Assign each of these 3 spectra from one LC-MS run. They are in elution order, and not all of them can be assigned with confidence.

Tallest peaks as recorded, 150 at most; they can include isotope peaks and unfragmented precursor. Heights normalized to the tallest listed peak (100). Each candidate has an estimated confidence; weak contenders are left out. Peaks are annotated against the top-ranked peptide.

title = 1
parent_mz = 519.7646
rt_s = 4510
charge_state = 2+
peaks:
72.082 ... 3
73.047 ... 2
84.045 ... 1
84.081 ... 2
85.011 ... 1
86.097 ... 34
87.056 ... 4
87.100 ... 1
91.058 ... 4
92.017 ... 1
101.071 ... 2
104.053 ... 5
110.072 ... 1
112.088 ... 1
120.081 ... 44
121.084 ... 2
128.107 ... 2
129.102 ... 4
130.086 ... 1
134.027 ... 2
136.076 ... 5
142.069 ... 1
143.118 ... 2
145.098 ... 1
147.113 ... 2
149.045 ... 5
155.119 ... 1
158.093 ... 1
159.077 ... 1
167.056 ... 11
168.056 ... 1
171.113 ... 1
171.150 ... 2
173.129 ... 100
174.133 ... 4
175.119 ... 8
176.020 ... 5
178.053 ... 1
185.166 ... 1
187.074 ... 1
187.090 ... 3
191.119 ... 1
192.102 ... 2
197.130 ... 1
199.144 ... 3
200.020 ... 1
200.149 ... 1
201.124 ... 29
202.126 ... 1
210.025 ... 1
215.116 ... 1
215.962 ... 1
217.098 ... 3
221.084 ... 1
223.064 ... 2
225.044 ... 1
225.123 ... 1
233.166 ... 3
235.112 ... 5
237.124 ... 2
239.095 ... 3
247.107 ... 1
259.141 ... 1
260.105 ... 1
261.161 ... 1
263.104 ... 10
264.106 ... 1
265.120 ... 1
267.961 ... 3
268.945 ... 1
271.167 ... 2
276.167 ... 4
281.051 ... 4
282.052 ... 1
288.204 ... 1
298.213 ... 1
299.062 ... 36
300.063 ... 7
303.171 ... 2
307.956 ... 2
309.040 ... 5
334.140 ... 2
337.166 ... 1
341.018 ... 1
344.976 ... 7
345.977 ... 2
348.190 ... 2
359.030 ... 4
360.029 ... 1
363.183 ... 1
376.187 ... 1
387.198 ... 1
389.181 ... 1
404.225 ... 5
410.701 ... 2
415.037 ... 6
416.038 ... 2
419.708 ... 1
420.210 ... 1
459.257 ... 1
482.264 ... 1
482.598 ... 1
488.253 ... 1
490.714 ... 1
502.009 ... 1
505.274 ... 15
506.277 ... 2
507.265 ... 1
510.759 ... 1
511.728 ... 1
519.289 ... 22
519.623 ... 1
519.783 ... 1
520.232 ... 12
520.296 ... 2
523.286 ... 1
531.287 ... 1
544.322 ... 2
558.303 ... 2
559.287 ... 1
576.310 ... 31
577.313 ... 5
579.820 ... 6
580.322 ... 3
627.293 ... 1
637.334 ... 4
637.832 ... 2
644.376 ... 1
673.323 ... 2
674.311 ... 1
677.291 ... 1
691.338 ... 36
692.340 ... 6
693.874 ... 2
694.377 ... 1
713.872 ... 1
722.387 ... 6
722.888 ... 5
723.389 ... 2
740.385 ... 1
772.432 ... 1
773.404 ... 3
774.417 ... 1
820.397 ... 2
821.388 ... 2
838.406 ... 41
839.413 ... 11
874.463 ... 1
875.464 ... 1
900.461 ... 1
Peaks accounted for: 175.12 y1 | 276.17 y2 | 404.23 y3 | 505.27 y4 | 576.31 y5 | 691.34 y6 | 838.41 y7 | 419.71 y7++ | 201.12 b2 | 348.19 b3 | 158.09 y1-NH3 | 259.14 y2-NH3 | 387.20 y3-NH3 | 558.30 y5-H2O | 559.29 y5-NH3 | 673.32 y6-H2O | 674.31 y6-NH3 | 337.17 y6-H2O++ | 820.40 y7-H2O | 821.39 y7-NH3 | 410.70 y7-H2O++ | 173.13 a2 | 510.76 precursor-H2O++ | 159.08 internal DA-CO | 187.07 internal DA | 233.17 internal LF-CO | 261.16 internal LF | 263.10 internal FD | 334.14 internal FDA | 376.19 internal LFD | 84.05 immonium Q-NH3 | 86.10 immonium L/I | 101.07 immonium Q | 112.09 immonium R-NH3 | 120.08 immonium F | 87.10 immonium L/I isotope | 121.08 immonium F isotope | 174.13 a2 isotope | 202.13 b2 isotope | 264.11 internal FD isotope | 420.21 y7++ isotope | 506.28 y4 isotope | 577.31 y5 isotope | 692.34 y6 isotope | 839.41 y7 isotope
Assignment: SLFDATQTR
Estimated probability: 99%

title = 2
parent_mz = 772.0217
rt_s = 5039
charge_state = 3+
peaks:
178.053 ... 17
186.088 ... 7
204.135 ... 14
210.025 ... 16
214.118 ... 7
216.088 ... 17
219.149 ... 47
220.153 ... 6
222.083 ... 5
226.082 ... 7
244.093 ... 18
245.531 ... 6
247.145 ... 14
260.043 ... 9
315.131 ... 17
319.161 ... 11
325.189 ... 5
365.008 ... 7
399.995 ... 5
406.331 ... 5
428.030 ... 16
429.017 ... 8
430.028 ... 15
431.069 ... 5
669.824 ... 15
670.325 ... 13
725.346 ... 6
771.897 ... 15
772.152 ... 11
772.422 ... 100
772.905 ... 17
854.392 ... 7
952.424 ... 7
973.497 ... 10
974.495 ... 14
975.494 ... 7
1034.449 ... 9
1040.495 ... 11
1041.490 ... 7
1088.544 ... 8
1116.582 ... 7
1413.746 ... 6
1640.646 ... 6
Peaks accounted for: 204.14 y2 | 319.16 y3 | 725.35 y6 | 854.39 y7 | 1040.50 y9 | 1034.45 y18++ | 247.15 b2 | 219.15 a2 | 315.13 internal NEA | 220.15 a2 isotope | 1041.49 y9 isotope
Assignment: FVNEALDNNEQSVEDYKN(deam)GK
Estimated probability: 90%

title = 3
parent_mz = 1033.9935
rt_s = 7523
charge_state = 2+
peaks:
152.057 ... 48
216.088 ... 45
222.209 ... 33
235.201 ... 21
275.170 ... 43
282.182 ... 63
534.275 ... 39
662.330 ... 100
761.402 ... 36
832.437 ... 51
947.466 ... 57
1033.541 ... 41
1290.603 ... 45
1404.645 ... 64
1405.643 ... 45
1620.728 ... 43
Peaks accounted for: 275.17 y3 | 534.28 y5 | 662.33 y7 | 761.40 y8 | 832.44 y9 | 947.47 y10 | 1290.60 y13 | 1404.65 y14 | 1620.73 y16 | 282.18 b3-H2O | 1405.64 y14 isotope
Assignment: ISVFSENN(deam)DIDAVGAC(cam)VGAK
Estimated probability: 80%
Alternative assignments: ISVFSEN(deam)NDIDAVGAC(cam)VGAK (prob. 5%)
The fragments leave the site open.

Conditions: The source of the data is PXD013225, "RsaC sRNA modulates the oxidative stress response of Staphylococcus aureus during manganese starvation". The sample was sourced from Staphylococcus aureus. The sample: material: cytoplasmic proteins; method: label-free nanoLC-MS/MS. The digesting enzyme was trypsin.